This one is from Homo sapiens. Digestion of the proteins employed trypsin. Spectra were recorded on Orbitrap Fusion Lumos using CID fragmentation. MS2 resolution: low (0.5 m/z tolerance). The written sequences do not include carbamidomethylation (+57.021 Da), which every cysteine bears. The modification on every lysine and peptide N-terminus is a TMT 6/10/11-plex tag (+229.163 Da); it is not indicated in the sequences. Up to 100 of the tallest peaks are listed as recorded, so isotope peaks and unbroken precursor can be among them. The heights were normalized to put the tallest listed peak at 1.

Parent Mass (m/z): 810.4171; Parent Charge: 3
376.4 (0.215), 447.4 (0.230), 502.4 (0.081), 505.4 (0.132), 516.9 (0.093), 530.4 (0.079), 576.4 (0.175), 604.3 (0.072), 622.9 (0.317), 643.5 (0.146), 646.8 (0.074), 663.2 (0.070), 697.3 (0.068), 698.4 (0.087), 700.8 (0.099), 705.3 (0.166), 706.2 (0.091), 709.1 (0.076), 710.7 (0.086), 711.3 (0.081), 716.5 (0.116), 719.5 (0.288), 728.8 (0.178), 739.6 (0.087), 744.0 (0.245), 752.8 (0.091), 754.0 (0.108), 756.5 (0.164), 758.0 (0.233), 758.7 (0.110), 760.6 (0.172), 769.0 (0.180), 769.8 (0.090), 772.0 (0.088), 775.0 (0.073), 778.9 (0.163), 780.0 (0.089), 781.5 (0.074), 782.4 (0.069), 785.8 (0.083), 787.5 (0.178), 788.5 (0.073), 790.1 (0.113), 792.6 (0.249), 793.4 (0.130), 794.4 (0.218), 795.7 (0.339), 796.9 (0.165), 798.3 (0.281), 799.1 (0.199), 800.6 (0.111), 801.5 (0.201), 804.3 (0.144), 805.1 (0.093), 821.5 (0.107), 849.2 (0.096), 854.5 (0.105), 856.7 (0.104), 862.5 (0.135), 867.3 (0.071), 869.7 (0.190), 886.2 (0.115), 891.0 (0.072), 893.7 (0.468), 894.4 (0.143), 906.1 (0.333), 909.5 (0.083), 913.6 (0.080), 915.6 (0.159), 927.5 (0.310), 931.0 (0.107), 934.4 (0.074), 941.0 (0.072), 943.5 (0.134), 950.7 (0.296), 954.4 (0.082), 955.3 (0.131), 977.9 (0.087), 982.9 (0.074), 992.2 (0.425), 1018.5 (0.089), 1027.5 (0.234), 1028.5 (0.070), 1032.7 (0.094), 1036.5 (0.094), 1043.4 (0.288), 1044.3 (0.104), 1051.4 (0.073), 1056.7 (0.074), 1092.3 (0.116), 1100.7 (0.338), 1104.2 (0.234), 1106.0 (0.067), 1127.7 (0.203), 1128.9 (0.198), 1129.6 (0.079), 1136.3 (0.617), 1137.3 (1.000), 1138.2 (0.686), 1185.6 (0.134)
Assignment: no confident match